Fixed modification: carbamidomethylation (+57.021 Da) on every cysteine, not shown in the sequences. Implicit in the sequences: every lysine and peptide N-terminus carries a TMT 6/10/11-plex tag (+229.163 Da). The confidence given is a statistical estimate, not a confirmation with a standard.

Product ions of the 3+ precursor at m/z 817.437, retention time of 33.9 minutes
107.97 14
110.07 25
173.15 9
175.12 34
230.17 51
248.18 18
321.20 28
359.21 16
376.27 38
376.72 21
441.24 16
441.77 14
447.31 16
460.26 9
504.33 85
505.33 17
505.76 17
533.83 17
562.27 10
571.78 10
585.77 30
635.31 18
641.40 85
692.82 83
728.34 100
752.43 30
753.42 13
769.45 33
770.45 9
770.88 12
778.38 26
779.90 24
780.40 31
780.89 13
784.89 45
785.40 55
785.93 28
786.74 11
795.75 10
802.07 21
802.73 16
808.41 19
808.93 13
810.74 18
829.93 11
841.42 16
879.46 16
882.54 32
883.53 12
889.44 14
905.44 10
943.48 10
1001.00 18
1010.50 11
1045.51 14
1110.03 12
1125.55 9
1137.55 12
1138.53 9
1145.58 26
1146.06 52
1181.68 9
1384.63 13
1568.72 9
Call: GAVTGHEECVDALLQHGAK
ID confidence: 0.99
Not ruled out: none found
Calculated monoisotopic mass: 2449.2789 Da | Bonds covered: 13 of 18 | Neutral mass: 2449.289 Da
Assigned peaks: 376.27 (y1) | 447.31 (y2) | 504.33 (y3) | 641.40 (y4) | 321.20 (y4++) | 769.45 (y5) | 882.54 (y6) | 441.77 (y6++) | 533.83 (y8++) | 1181.68 (y9) | 752.43 (b6) | 376.72 (b6++) | 441.24 (b7++) | 1010.50 (b8) | 505.76 (b8++) | 585.77 (b9++) | 635.31 (b10++) | 1384.63 (b11) | 692.82 (b11++) | 728.34 (b12++) | 784.89 (b13++) | 841.42 (b14++) | 905.44 (b15++) | 110.07 (imm. H) | 230.17 (intact tag)

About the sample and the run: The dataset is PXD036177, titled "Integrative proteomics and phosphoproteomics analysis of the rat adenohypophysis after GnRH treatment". Biological source: Rattus norvegicus. Experimental condition: material: adenohypophysis; multiplexed conditions: negative control and GnRH (gonadorelin) treated. Peptides were produced with trypsin as the protease. The spectra come from Q Exactive HF, and fragmentation was by HCD.